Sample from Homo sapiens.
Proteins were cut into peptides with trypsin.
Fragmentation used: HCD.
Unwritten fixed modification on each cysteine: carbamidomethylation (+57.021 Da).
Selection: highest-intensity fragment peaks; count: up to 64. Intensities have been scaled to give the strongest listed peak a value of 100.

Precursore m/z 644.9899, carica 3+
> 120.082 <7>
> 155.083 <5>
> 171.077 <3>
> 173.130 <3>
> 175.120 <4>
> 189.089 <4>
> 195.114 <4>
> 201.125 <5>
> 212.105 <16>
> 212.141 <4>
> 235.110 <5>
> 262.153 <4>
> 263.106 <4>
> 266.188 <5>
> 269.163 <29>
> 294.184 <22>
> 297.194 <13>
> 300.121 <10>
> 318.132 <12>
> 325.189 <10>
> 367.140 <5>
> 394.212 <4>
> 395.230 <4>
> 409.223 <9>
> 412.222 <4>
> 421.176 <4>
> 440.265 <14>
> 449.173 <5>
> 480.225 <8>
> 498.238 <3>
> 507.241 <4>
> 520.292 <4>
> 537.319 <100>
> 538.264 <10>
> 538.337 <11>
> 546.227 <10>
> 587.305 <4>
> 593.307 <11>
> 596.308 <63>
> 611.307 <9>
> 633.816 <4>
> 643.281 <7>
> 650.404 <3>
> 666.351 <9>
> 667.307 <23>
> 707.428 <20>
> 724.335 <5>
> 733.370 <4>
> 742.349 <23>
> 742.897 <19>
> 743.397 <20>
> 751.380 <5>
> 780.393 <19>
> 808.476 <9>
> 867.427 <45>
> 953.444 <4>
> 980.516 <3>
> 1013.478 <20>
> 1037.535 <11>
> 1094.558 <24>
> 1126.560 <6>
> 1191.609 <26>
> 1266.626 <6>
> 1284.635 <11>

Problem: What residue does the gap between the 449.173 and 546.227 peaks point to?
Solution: For a gap of 97.054, the match is proline (P), with residue mass 97.053.

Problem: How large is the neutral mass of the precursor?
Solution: Neutral mass: 1931.948 Da; formula: (m/z − 1.00728) × 3.

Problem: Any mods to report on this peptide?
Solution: No, none.

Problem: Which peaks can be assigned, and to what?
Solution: y1 at 175.120 | y2 at 262.153 | y3 at 409.223 | y4 at 538.264 | y5 at 667.307 | y6 at 780.393 | y7 at 867.427 | y8 at 980.516 | y9 at 1037.535 | y10 at 1094.558 | y11 at 1191.609 | y11^2 at 596.308 | y14^2 at 742.897 | y17^3 at 611.307 | b2 at 189.089 | b3 at 318.132 | b4 at 449.173 | b5 at 546.227 | b6 at 643.281 | b7 at 742.349 | b10 at 953.444 | y11-H2O^2 at 587.305 | b2-H2O at 171.077 | b3-H2O at 300.121 | b7-H2O at 724.335 | a4 at 421.176 | int(PG) at 155.083 | int(LS-CO) at 173.130 | int(PP) at 195.114 | int(LS) at 201.125 | int(PGG) at 212.105 | int(FS) at 235.110 | int(PPV) at 294.184 | int(PGGL) at 325.189 | int(PGGLS) at 412.222 | imm F at 120.082 | y14^2 13C at 743.397

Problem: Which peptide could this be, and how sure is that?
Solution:
1. TSEMPPVPGGLSLEEFSR | firm